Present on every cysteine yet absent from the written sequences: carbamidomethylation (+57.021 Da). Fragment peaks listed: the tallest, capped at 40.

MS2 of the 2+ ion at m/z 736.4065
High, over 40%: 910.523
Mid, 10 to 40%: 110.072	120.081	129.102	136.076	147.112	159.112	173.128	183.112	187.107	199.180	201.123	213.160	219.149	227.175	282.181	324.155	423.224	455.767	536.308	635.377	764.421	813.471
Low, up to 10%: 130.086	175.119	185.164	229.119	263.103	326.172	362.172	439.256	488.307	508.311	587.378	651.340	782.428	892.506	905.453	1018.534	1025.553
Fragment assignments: none made
Likeliest peptide: unassigned

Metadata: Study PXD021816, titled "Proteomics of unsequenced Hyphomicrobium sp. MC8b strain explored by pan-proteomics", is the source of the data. Sampled organism(s): Hyphomicrobium sp. MC8b. Experimental condition: strain: MC8b; material: cells; medium: mineral minimal medium; time: exponential phase; genome: PRJEB40967. Proteolytic enzyme: trypsin. Tandem mass spectra were obtained on Q Exactive HF.